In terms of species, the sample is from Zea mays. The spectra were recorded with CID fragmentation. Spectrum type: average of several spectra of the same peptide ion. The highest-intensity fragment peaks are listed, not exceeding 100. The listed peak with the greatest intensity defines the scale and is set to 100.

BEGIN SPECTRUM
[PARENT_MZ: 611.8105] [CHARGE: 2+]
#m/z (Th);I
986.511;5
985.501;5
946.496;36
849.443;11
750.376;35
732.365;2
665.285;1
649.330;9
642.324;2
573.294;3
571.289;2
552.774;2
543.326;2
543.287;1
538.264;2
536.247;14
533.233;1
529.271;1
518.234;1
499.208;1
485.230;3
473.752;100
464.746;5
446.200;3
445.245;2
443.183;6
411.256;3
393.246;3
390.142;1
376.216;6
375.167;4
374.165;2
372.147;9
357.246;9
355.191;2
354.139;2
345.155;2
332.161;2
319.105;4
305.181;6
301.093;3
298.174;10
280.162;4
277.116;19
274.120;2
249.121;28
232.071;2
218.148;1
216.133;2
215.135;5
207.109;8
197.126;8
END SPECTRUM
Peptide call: FEPVTLC(cam)ASAK
Match confidence: confident, 99%
Other candidates: none in contention
Elemental formula: C54H87N13O17S
Explained intensity: 82%
Bond coverage: 8 of 10
Annotation: PV internal (197.126), TL internal (215.135), y2 (218.148), C(cam)A internal (232.071), a2 (249.121), LC(cam) internal (274.120), b2 (277.116), PVT-H2O internal (280.162), PVT internal (298.174), C(cam)AS-H2O internal (301.093), y3 (305.181), C(cam)AS internal (319.105), LC(cam)A internal (345.155), b3 (374.165), TLC(cam) internal (375.167), y4 (376.216), C(cam)ASA internal (390.142), PVTL internal (411.256), TLC(cam)A internal (446.200), y9-H2O++ (464.746), y9++ (473.752), y5-H2O (518.234), y10-H2O++ (529.271), y5 (536.247), PVTLC(cam) internal (571.289), PVTLC(cam)A internal (642.324), y6 (649.330), y7-H2O (732.365), y7 (750.376), y8 (849.443), y9 (946.496)